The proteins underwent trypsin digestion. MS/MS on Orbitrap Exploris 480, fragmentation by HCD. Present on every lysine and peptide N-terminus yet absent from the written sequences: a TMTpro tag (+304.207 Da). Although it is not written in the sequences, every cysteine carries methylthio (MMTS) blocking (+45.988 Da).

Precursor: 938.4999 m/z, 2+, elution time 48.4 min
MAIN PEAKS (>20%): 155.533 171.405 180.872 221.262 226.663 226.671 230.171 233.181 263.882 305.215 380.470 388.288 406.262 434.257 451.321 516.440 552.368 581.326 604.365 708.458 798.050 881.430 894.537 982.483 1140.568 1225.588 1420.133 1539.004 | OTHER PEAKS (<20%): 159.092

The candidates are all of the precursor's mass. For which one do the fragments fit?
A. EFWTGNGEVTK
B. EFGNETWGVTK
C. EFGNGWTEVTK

Option B.

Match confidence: almost certain
Ions assigned: [(159.092, "imm(W)"), (305.215, "intact tag"), (406.262, "a1"), (434.257, "b1"), (451.321, "y1"), (552.368, "y2"), (581.326, "b2"), (708.458, "y4"), (881.430, "b5"), (894.537, "y5"), (982.483, "b6"), (1225.588, "b8")]